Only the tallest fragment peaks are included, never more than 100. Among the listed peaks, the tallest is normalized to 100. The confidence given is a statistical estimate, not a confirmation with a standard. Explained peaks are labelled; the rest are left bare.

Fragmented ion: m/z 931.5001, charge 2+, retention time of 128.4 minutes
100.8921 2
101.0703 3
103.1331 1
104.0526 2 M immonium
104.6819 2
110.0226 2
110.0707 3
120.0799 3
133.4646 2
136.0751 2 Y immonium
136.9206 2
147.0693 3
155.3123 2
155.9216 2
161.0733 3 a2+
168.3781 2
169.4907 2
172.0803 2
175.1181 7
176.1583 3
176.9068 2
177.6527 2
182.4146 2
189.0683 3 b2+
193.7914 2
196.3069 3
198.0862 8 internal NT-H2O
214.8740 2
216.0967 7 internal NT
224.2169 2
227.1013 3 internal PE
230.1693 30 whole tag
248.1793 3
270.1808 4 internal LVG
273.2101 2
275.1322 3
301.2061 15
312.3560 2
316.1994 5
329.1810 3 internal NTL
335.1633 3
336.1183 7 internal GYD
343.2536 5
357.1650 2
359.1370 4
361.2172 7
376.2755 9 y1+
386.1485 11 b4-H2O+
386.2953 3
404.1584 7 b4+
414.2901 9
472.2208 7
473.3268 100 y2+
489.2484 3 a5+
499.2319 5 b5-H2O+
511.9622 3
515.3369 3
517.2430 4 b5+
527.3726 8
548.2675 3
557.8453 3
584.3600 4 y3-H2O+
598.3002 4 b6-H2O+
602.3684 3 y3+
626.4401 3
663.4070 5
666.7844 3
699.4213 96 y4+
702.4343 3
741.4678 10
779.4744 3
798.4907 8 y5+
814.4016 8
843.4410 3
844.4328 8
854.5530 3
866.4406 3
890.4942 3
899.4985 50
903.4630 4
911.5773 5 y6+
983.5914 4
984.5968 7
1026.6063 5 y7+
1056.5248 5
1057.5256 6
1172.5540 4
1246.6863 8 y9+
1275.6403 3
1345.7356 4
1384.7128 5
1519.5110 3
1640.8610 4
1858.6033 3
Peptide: GMNTLVGYDLVPEPK(+229.16) [secure, 99%]
PTMs: a TMT 6/10/11-plex tag on K15; Formula: C81[13C]4H137N18[15N]O25S; Calculated monoisotopic mass: 1860.9858 Da; Bond coverage: 11 of 14; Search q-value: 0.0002; Protein: Cytochrome c oxidase subunit 5A, mitochondrial (COX5A, A0ABI7ZZQ5); Location: 75-89; Organism: Felis catus; Observed mass: 1860.986 Da; Order not shown by the fragments: G1-M2, N3-T4, G7-Y8

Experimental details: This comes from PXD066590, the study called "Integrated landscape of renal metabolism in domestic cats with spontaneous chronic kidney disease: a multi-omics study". The biological material was derived from Felis catus. Enzyme used for proteolysis: trypsin. The instrument used was Orbitrap Fusion Lumos.